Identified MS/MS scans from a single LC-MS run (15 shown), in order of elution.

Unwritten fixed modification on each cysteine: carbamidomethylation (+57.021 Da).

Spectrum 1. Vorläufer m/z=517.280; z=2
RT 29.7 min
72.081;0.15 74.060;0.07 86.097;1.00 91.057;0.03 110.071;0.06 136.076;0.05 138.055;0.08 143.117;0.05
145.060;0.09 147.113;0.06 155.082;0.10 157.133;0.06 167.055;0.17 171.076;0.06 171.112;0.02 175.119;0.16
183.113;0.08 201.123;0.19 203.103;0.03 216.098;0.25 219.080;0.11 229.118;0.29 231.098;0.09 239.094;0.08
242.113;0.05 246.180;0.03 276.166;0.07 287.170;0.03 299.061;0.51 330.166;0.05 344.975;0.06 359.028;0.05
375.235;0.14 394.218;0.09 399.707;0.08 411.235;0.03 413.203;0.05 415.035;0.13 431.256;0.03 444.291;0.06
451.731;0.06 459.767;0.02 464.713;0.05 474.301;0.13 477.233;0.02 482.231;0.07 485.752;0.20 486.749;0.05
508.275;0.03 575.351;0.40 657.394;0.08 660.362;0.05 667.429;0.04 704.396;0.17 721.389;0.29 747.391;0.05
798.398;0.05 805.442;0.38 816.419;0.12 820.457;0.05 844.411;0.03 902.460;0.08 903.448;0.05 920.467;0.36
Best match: IDTETVVTR 99%
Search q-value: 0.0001
Organism: Synechocystis sp.
Peak annotations:
imm V 72.081
imm T 74.060
imm L/I 86.097
y1 175.119
a2 201.123
int TE-CO 203.103
b2 229.118
int TE 231.098
y2 276.166
b3 330.166
y3 375.235
y7-H2O++ 394.218
y8-H2O++ 451.731
y4 474.301
p-H2O++ 508.275
y5 575.351
y6 704.396
y7 805.442
y8-H2O 902.460
y8-NH3 903.448
y8 920.467

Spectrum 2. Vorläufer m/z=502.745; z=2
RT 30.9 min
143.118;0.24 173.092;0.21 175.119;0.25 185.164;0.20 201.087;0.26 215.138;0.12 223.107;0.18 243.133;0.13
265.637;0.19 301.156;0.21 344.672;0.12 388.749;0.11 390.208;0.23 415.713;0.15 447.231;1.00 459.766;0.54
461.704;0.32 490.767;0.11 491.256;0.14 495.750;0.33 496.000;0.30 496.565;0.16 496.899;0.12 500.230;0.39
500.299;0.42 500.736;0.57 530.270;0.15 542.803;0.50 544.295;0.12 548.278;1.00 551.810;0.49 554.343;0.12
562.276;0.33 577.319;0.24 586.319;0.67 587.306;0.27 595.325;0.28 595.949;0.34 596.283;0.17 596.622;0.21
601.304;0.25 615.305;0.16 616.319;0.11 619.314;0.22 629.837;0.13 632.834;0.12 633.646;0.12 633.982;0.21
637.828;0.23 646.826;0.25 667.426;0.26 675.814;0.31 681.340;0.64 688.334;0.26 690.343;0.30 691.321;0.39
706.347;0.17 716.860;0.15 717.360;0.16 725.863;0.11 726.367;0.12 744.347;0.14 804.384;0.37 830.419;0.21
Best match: LWEEGSQR 90%
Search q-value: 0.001
Organism: Synechocystis sp.
Peak annotations:
y1 175.119
y3 390.208
y4 447.231

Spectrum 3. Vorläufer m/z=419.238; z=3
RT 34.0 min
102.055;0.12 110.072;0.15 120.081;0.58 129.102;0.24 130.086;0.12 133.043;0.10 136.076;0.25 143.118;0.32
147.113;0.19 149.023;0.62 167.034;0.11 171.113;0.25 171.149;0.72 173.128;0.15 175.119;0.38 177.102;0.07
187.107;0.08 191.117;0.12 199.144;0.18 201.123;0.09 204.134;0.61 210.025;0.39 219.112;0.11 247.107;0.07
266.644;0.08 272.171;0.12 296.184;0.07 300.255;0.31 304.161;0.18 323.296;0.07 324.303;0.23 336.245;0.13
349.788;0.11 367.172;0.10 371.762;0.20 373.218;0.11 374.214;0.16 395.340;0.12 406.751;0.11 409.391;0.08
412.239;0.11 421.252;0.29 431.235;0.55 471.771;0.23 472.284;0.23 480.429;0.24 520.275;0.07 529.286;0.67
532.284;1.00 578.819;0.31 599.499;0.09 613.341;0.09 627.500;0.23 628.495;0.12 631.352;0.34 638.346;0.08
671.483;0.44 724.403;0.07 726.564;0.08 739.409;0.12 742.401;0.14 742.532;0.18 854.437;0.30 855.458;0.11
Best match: VVDSLGRPIDGK 90%
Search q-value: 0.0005
Organism: Synechocystis sp.
Peak annotations:
y1-H2O 129.102
y1-NH3 130.086
y1 147.113
a2 171.149
y2-NH3 187.107
b2 199.144
y2 204.134
y9++ 471.771
y10-H2O++ 520.275
y10++ 529.286
y11++ 578.819
y7-H2O 724.403

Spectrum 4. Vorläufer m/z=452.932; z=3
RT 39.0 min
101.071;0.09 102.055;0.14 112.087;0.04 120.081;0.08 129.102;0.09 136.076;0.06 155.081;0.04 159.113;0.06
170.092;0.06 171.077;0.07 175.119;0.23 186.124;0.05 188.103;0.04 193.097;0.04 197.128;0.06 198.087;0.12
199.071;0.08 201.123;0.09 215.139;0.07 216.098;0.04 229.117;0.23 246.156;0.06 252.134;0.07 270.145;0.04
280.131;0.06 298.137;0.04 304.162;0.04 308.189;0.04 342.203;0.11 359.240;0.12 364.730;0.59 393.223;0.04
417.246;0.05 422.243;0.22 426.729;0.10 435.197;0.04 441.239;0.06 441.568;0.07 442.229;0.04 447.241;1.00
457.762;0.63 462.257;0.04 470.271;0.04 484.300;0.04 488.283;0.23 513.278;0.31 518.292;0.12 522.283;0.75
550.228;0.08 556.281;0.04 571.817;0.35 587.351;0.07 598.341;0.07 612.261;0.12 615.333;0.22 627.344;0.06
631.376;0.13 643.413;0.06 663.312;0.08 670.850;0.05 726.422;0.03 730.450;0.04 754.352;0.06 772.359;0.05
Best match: GKPGTSVVLTIER 90%
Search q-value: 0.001
Organism: Synechocystis sp.
Peak annotations:
imm E 102.055
imm R-NH3 112.087
y1 175.119
b2 186.124
y2 304.162
y3 417.246
y4 518.292
b7 627.344
y5 631.376
b8 726.422
y6 730.450

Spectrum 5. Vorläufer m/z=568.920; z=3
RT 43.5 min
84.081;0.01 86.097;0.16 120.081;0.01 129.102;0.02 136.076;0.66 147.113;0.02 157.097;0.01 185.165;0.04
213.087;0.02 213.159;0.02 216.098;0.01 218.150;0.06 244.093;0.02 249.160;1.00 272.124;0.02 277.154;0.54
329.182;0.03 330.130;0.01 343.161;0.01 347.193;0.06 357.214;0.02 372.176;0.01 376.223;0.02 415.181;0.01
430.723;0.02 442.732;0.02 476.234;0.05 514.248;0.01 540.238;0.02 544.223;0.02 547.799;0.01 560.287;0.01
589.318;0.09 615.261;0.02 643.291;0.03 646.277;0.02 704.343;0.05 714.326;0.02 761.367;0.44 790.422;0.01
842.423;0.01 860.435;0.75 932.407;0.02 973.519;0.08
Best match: NEVAPDFPYHDGGMR 90%
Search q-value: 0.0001
Organism: Synechocystis sp.
Peak annotations:
imm F 120.081
imm Y 136.076
a2 216.098
b2 244.093
b3 343.161
y9++ 540.238
y11++ 646.277
y8 932.407

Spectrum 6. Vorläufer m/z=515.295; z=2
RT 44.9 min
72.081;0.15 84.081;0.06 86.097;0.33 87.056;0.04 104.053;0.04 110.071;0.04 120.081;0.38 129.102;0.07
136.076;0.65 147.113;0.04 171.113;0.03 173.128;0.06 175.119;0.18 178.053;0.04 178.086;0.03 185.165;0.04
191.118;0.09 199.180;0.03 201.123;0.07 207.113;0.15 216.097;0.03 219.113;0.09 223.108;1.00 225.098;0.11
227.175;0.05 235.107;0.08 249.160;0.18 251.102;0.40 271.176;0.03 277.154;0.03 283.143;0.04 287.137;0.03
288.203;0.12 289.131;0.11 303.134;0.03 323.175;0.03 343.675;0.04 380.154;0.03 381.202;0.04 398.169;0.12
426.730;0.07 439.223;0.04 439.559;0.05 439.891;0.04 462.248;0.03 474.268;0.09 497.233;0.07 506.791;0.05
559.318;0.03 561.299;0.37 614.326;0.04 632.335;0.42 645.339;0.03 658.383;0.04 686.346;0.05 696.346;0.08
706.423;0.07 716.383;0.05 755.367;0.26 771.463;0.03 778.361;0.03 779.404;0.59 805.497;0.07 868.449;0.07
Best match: SLLAHLGYR 90%
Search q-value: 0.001
Organism: Synechocystis sp.
Peak annotations:
imm L/I 86.097
imm H 110.071
imm Y 136.076
a2 173.128
y1 175.119
b2 201.123
y5++ 323.175
y5 645.339
y6 716.383
Another precursor seems to contribute: SYFASGELR (2+, m/z 515.25): b2 251.102, y2 288.203, b3 398.169, y4 474.268, y5 561.299, y6 632.335, y7 779.404

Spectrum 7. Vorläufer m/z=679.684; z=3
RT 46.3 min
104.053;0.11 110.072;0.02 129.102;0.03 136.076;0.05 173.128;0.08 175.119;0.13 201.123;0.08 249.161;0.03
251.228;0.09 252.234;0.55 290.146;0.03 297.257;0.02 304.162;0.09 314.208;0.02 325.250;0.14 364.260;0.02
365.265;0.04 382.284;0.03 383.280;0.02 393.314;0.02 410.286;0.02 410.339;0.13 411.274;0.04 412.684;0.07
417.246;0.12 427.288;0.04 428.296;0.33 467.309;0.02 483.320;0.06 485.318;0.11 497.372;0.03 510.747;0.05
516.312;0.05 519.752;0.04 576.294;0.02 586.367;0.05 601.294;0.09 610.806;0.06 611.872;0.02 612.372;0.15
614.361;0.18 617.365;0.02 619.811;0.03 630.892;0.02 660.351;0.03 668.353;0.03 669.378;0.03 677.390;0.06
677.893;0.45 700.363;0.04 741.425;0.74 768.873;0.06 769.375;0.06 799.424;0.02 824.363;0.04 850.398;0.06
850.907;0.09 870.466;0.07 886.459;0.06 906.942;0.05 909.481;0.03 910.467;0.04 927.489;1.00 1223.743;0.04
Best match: HRETNADITLSVVPVDDR 90%
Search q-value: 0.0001
Organism: Synechocystis sp.
Peak annotations:
imm H 110.072
y1 175.119
y2 290.146
b7++ 412.684
b9-H2O++ 510.747
b9++ 519.752
b10++ 576.294
y5 601.294
b11-H2O++ 610.806
b11++ 619.811
y6 700.363
y7 799.424
b7 824.363
y8 886.459

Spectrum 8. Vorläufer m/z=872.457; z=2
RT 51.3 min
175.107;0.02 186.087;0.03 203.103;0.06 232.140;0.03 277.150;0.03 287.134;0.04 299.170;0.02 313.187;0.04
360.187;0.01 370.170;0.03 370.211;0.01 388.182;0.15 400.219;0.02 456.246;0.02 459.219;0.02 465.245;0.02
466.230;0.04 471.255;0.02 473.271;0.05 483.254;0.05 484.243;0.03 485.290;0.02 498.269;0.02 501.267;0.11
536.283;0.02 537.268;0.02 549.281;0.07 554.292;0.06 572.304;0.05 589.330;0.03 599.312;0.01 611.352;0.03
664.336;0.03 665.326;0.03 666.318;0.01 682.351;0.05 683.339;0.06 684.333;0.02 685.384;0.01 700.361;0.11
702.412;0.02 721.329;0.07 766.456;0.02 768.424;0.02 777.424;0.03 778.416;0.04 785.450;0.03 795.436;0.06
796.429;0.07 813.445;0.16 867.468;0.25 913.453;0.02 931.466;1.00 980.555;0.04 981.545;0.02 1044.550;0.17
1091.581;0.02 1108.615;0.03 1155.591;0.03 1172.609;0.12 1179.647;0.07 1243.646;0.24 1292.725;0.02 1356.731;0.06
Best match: TTGQIAQIPIGDAM(+15.99)VGR 99%
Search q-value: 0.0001
Organism: Synechocystis sp.
Peak annotations:
a2 175.107
int GQ 186.087
b2 203.103
y2 232.140
int TGQ 287.134
int GQI 299.170
int QIA 313.187
a4 360.187
b4-H2O 370.170
int GQIA 370.211
b4 388.182
int TGQI 400.219
a5 473.271
b5-H2O 483.254
b5-NH3 484.243
b5 501.267
y5 549.281
b6-H2O 554.292
b6 572.304
b7-H2O 682.351
b7-NH3 683.339
b7 700.361
y7 721.329
a8 785.450
b8-H2O 795.436
b8 813.445
y9-CH4SO 867.468
y9-H2O 913.453
y9 931.466
y10-CH4SO 980.555
y10 1044.550
y11-CH4SO 1108.615
y11-NH3 1155.591
y11 1172.609
y12-CH4SO 1179.647
y12 1243.646
y13-CH4SO 1292.725
y13 1356.731

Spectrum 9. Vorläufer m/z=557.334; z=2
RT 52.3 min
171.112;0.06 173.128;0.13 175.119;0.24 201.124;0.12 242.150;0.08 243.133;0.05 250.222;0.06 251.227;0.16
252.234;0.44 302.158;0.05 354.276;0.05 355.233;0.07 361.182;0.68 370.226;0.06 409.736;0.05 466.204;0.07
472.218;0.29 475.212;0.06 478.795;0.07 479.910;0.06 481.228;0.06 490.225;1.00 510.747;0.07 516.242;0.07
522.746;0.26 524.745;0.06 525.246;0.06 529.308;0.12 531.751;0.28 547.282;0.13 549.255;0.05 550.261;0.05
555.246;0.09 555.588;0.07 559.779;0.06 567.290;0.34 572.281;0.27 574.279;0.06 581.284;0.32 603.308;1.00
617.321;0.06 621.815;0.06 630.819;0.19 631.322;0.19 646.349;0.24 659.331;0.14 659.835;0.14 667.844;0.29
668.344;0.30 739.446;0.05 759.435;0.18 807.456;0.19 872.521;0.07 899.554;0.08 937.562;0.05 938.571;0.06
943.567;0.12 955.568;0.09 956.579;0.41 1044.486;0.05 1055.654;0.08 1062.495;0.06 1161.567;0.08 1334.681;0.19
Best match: AVALLVVTGDR 90%
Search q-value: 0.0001
Organism: Synechocystis sp.
Peak annotations:
b2 171.112
y1 175.119
b3 242.150
b4 355.233
y5 547.282
y6 646.349
y7 759.435
y8 872.521
y9 943.567

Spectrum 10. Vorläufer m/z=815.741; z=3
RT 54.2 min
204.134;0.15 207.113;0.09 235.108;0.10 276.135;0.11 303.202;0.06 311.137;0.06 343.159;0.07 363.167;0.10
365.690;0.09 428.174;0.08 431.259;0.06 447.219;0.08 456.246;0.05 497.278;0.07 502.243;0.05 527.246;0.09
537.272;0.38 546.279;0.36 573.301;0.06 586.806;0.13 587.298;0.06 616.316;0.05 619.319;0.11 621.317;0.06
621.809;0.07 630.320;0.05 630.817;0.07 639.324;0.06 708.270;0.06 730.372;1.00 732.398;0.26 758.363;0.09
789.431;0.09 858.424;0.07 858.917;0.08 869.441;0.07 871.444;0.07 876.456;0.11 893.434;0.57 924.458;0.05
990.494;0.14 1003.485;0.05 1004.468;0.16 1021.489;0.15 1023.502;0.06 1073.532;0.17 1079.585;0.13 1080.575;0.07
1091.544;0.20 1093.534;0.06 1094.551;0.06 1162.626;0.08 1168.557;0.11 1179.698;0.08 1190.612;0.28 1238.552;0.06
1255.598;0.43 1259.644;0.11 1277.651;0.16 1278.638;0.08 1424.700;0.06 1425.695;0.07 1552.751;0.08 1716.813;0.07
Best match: RLEGYIGSNTVSFQYPSDQVGK 99%
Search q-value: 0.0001
Organism: Synechocystis sp.
Peak annotations:
y2 204.134
int SF-CO 207.113
int SF 235.108
int FQ 276.135
y3 303.202
int DQV 343.159
int SFQ 363.167
y7++ 365.690
int PSDQ 428.174
y4 431.259
y8++ 447.219
y9-H2O++ 502.243
int PSDQV 527.246
b10-H2O++ 537.272
y5 546.279
b11-H2O++ 586.806
b11-NH3++ 587.298
b5 619.319
b12-H2O++ 630.320
b12-NH3++ 630.817
b12++ 639.324
y7 730.372
b6 732.398
b7 789.431
b15++ 858.424
b8 876.456
y8 893.434
b9 990.494
y9-H2O 1003.485
y9-NH3 1004.468
y9 1021.489
b10-H2O 1073.532
b10 1091.544
y10 1168.557
b11 1190.612
y11-NH3 1238.552
y11 1255.598
b12-H2O 1259.644
b12 1277.651
b13 1424.700
b13 isotope 1425.695
b14 1552.751

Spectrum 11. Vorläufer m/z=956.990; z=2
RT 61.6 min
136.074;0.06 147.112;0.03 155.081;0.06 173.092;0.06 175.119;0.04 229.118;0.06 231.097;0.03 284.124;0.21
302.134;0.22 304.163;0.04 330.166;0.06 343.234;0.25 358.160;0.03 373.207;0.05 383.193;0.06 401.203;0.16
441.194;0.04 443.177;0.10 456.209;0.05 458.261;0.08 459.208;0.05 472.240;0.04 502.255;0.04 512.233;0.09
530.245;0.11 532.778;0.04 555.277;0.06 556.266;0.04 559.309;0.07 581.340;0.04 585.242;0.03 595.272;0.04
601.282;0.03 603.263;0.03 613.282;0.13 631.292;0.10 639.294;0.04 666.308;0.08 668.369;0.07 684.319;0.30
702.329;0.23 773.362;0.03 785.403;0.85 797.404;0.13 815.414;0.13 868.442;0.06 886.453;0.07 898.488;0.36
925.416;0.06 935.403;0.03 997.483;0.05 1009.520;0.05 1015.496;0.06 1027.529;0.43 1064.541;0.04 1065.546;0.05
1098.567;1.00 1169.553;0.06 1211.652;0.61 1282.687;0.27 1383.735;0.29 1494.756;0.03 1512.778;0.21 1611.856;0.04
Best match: ATEVETAIAELPETDPVK 99%
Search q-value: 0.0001
Organism: Synechocystis sp.
Peak annotations:
y1 147.112
b2-H2O 155.081
b2 173.092
int EV 229.118
int TE 231.097
b3-H2O 284.124
b3 302.134
int TEV 330.166
y3 343.234
int EVE 358.160
a4 373.207
b4-H2O 383.193
b4 401.203
int PETD 443.177
y4 458.261
int TEVE 459.208
b5-H2O 512.233
b5 530.245
y5 559.309
b6-H2O 613.282
b6 631.292
int PETDPV 639.294
b7-H2O 684.319
b7 702.329
y7 785.403
b8-H2O 797.404
b8 815.414
b9-H2O 868.442
b9 886.453
y8 898.488
b10-H2O 997.483
y9-H2O 1009.520
b10 1015.496
y9 1027.529
y10 1098.567
y11 1211.652
y12 1282.687
y13 1383.735
y14-H2O 1494.756
y14 1512.778
y15 1611.856

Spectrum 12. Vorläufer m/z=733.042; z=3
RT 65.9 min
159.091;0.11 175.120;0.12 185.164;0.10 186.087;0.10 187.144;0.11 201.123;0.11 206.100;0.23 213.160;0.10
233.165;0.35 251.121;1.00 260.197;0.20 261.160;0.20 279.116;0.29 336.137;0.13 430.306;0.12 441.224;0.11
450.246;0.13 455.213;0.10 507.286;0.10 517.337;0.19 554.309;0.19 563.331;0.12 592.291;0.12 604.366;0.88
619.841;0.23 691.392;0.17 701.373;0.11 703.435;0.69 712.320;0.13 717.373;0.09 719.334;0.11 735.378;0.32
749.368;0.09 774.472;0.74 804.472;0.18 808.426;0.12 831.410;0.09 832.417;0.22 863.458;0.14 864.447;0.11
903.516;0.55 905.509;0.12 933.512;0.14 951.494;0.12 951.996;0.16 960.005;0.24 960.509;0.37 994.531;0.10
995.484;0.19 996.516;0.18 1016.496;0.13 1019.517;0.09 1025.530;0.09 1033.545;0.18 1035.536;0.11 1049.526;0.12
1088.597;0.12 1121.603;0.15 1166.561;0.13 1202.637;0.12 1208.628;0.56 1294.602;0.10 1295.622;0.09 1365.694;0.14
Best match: MFGFVHLYNGQEAVSSGIIK 99%
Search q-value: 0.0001
Organism: Synechocystis sp.
Peak annotations:
int GQ 186.087
y3++ 187.144
a2 251.121
y2 260.197
b2 279.116
b3 336.137
y4 430.306
int GFVH 441.224
y10-H2O++ 507.286
y5 517.337
y6 604.366
y7 703.435
b12++ 712.320
b6 719.334
y8 774.472
y15++ 808.426
b7 832.417
y9 903.516
y18-NH3++ 951.494
y18-NH3++ isotope 951.996
y18++ 960.005
y18++ isotope 960.509
b8 995.484
y19++ 1033.545
y11 1088.597
y12 1202.637
b11 1294.602
y13 1365.694

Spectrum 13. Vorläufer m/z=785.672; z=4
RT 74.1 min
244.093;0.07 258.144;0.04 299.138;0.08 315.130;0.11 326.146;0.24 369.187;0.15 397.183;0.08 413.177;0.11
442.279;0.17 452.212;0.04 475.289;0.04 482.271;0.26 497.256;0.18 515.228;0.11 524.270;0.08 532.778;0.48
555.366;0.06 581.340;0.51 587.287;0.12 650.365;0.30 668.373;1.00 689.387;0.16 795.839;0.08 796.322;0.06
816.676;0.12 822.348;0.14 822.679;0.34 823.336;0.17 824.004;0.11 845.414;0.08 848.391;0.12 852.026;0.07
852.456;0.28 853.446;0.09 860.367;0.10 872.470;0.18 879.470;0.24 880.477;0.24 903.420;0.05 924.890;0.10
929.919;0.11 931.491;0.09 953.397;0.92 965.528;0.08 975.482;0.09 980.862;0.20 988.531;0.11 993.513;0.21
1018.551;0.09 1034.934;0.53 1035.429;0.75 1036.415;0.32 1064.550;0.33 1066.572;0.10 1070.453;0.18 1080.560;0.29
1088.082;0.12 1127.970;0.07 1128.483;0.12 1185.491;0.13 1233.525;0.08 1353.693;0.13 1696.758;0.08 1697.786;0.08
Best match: AQDGALLEGIHFKPPLVSSVDIYDVTVQK 90%
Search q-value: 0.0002
Organism: Synechocystis sp.
Peak annotations:
y2-NH3 258.144
b3 315.130
y4 475.289
y6 689.387
y7 852.456
y16++ 880.477
y8 965.528
y27+++ 980.862
y9 1080.560
b21++ 1088.082
y12 1353.693

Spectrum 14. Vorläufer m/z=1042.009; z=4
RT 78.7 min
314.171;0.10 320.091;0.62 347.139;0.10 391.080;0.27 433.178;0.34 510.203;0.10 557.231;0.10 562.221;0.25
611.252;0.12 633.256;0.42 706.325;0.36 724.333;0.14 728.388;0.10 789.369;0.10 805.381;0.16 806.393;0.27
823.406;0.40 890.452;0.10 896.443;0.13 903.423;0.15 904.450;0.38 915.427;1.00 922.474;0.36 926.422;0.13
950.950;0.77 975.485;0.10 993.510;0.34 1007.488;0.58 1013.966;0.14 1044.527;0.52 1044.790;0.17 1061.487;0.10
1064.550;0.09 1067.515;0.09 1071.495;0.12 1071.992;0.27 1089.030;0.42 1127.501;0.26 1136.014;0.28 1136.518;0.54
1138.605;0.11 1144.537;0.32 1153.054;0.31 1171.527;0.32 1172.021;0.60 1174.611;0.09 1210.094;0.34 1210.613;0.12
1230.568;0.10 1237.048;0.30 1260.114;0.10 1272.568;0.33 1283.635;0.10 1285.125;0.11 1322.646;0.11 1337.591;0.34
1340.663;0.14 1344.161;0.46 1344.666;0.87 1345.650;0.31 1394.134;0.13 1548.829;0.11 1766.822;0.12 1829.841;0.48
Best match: GAM(+15.99)AYTIVVAANANDPATLQYLAPYTGATLAEHFM(+15.99)YQGK 90%
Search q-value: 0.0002
Organism: Synechocystis sp.
Peak annotations:
int LAE 314.171
b4 347.139
b5 510.203
b6 611.252
y12++ 706.325
b7 724.333
y6 789.369
b8-H2O 805.381
b8 823.406
y24+++ 896.443
b9-H2O 904.450
y16++ 915.427
b9 922.474
y7 926.422
y17++ 950.950
b10-H2O 975.485
b10 993.510
y18++ 1007.488
b11 1064.550
y19++ 1089.030
y20-NH3++ 1144.537
y20++ 1153.054
y22++ 1260.114
y11-H2O 1322.646
y24++ 1344.161
y24++ isotope 1344.666
b14-H2O 1345.650
y16 1829.841

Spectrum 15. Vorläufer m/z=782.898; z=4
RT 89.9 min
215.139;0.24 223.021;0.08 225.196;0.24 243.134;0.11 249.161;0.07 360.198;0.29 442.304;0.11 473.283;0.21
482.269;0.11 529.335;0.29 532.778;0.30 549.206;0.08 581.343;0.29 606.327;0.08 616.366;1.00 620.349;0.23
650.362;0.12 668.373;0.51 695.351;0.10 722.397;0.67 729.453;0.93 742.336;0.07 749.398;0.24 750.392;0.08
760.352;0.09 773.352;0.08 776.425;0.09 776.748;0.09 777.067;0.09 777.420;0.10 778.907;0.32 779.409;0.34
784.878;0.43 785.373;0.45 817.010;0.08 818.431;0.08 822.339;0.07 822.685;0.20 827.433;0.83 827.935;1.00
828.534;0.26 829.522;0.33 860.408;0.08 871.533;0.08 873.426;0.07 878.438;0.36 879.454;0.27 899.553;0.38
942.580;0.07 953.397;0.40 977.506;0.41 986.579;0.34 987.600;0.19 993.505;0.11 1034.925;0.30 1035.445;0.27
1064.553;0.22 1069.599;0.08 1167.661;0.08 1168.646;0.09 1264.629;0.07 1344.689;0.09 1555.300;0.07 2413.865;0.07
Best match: ELMTDLGITLATSEPPPVNTAVEEFIANR 90%
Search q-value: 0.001
Organism: Synechocystis sp.
Peak annotations:
a2 215.139
b2 243.134
y3 360.198
y4 473.283
int PPPVNT 606.327
y5 620.349
b7-H2O 742.336
y6 749.398
b7 760.352
y14++ 778.907
y14++ isotope 779.409
y15-H2O++ 818.431
y15++ 827.433
y15++ isotope 827.935
y7 878.438
y8 977.506
y12-H2O 1344.689

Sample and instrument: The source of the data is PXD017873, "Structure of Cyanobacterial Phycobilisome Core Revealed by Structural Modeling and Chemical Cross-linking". This one is from Synechocystis sp. PCC 6803 substr. GT-S. Peptides were generated by digestion with trypsin. Recorded on Q Exactive HF.